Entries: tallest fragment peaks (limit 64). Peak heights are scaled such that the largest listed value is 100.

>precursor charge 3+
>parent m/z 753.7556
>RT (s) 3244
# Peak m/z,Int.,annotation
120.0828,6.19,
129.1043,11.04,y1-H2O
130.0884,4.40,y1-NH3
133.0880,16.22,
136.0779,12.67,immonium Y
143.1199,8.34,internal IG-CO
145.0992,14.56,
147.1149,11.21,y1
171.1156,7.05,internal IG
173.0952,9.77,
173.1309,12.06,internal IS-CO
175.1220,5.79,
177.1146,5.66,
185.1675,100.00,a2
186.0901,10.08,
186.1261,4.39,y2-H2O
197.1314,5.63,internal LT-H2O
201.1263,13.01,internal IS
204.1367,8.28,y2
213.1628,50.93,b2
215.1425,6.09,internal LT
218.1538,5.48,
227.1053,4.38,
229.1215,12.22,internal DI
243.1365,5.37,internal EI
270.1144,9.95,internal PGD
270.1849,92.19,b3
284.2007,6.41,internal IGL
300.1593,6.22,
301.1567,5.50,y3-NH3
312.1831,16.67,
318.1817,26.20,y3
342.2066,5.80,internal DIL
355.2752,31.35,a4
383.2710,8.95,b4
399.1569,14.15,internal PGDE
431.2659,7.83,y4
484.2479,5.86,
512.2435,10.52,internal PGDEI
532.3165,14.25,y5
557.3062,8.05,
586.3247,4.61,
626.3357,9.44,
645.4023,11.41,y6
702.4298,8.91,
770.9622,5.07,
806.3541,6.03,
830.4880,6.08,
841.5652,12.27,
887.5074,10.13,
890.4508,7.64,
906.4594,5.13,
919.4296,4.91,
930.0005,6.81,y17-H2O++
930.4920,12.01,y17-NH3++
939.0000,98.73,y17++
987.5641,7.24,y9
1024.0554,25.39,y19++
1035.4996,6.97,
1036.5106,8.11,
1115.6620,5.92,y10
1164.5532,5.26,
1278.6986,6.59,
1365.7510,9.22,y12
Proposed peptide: VIGLPGDEISYKNDILTINGK (very strong)
Mods: none
Elemental formula: C101H167N25O33
Theoretical neutral mass: 2258.2158 Da
Precursor error: +12.9 ppm
Matched intensity: 75%
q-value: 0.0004
Protein: Signal peptidase I (lepB, A0A2R8A1E7)
Residues: 94-114
Organism: Carnobacterium divergens
Neutral mass: 2258.245 Da
Residues the ladder does not order: V1-I2, P5-I9, S10-Y11, N13-I15

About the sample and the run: Protein digestion was performed with trypsin. MS2 spectra: HCD, acquired on Q Exactive HF-X.